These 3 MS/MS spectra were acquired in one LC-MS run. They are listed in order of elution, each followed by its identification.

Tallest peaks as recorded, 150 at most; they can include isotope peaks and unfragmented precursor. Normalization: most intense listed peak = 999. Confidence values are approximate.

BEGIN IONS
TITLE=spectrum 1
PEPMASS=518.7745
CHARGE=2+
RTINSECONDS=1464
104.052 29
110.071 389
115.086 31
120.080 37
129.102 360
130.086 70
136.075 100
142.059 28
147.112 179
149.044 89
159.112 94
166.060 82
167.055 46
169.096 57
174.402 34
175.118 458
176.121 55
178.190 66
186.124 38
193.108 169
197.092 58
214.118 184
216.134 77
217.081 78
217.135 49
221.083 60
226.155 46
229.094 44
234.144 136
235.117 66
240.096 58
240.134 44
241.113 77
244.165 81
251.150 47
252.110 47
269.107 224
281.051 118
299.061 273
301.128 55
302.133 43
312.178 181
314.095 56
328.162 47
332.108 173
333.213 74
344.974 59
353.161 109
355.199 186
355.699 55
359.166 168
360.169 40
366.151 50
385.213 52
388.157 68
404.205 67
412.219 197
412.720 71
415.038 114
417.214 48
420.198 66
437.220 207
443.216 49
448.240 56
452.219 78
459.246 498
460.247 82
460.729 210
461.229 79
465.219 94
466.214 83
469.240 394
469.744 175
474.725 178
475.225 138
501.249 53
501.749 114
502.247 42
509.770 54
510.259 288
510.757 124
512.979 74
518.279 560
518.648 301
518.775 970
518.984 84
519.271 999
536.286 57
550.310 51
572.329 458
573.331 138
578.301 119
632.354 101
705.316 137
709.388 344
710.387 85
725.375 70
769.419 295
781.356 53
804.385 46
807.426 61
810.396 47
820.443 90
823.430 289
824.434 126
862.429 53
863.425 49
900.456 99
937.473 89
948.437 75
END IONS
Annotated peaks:
  175.12 y1 +R
  312.18 y2 +H
  459.25 y3 +F
  572.33 y4 +L
  709.39 y5 +H
  355.20 y5++
  823.43 y6 +N
  412.22 y6++
  937.47 y7 +N
  469.24 y7++
  214.12 b2 +VN
  328.16 b3 +N
  465.22 b4 +H
  578.30 b5 +L
  725.38 b6 +F
  862.43 b7 +H
  460.73 y7-NH3++
  197.09 b2-NH3
  186.12 a2
  550.31 a5
  509.77 p-H2O++
  510.26 p-NH3++
  518.78 p++
  229.09 int(NN)
  251.15 int(HL)
  252.11 int(NH)
  366.15 int(NNH)
  110.07 imm H
  120.08 imm F
  176.12 y1 13C
  355.70 y5++ 13C
  412.72 y6++ 13C
  460.25 y3 13C
  461.23 y7-NH3++ 13C
  469.74 y7++ 13C
  510.76 p-NH3++ 13C
  573.33 y4 13C
  710.39 y5 13C
  824.43 y6 13C
  863.43 b7 13C
ID: VNNHLFHR
Confidence in the match: 99%
Competing matches: none

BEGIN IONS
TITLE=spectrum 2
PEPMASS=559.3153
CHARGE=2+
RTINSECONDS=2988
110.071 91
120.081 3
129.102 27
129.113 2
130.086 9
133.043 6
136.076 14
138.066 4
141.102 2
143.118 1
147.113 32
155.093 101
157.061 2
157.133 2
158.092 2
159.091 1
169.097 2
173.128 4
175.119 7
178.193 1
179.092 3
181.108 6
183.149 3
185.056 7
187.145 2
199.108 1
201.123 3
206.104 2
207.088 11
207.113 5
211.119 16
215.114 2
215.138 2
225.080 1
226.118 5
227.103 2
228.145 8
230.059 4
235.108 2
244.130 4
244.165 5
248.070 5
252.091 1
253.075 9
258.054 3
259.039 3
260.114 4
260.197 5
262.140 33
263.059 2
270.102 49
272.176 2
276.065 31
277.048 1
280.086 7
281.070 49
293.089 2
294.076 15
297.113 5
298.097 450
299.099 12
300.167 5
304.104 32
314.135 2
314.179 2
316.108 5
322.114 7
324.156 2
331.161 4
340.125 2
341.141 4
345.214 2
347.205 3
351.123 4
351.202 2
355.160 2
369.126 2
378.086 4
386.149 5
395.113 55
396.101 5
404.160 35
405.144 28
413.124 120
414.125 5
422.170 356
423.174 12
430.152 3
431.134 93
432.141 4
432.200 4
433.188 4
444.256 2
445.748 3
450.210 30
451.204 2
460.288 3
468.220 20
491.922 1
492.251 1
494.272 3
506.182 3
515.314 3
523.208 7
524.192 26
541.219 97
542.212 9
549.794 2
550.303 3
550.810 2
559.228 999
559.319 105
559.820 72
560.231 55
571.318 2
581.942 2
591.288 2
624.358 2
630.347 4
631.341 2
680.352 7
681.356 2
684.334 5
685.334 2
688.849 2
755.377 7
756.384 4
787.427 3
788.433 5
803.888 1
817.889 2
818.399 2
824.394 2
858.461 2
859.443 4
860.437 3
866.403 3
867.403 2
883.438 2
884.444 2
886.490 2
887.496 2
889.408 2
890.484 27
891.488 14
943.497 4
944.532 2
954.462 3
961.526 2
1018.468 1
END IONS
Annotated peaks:
  175.12 y1 +R
  494.27 y4 +YVG
  680.35 y5 +W
  890.48 y7 +PI
  445.75 y7++
  228.15 b2 +AR
  624.36 b5 +PIW
  787.43 b6 +Y
  886.49 b7 +V
  943.50 b8 +G
  158.09 y1-NH3
  215.11 y2-NH3
  314.18 y3-NH3
  211.12 b2-NH3
  550.30 p-H2O++
  559.32 p++
  129.11 imm R
  136.08 imm Y
  159.09 imm W
  550.81 p-H2O++ 13C
  559.82 p++ 13C
  681.36 y5 13C
  887.50 b7 13C
  891.49 y7 13C
ID: ARPIWYVGR
Confidence in the match: 90%
Competing matches: none

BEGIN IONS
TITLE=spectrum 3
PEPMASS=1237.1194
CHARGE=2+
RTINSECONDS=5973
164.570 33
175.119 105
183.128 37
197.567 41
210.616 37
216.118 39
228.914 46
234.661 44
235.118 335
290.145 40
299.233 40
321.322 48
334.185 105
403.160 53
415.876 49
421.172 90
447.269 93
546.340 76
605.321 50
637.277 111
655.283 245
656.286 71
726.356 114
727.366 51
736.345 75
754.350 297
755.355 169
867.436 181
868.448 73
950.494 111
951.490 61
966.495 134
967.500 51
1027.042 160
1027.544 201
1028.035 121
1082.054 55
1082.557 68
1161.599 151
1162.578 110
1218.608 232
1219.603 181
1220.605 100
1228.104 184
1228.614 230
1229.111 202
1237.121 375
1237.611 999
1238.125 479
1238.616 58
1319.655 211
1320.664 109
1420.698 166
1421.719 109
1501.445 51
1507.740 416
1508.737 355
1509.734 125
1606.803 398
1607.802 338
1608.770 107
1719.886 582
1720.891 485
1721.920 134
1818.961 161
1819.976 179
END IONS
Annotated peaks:
  175.12 y1 +R
  290.15 y2 +D
  605.32 y5 +TLT
  950.49 y8 +PFT
  1161.60 y10 +PN
  1218.61 y11 +G
  1319.66 y12 +T
  1420.70 y13 +T
  1507.74 y14 +S
  1606.80 y15 +V
  1719.89 y16 +I
  1818.96 y17 +V
  1027.04 y19++ +PH
  421.17 b3 +EYQ
  655.28 b5 +PH
  754.35 b6 +V
  867.44 b7 +I
  966.50 b8 +V
  1082.05 y20-H2O++
  403.16 b3-H2O
  637.28 b5-H2O
  736.35 b6-H2O
  726.36 a6
  1228.10 p-H2O++
  1237.12 p++
  235.12 int(PH)
  334.19 int(PHV)
  447.27 int(PHVI)
  546.34 int(PHVIV)
  656.29 b5 13C
  755.36 b6 13C
  951.49 y8 13C
  967.50 b8 13C
  1027.54 y19++ 13C
  1082.56 y20-H2O++ 13C
  1219.60 y11 13C
  1220.61 y11 13C2
  1228.61 p-H2O++ 13C
  1229.11 p-H2O++ 13C2
  1320.66 y12 13C
  1508.74 y14 13C
  1509.73 y14 13C2
  1607.80 y15 13C
  1720.89 y16 13C
  1819.98 y17 13C
ID: EYQPHVIVSTTGPNPFTTLTDR
Confidence in the match: 99%
Competing matches: none

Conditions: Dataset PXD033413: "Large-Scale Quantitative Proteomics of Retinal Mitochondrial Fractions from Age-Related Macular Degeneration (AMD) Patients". Sample from Homo sapiens. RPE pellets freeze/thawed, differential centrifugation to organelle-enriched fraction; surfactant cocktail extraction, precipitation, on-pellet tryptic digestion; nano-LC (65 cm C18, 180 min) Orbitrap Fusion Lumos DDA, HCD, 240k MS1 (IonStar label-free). Experimental condition: material: retinal pigment epithelium, organelle-enriched fraction; clinical group: early AMD (Minnesota Grading System stage 2). Proteolytic enzyme: trypsin. Spectra were acquired on Orbitrap Fusion Lumos.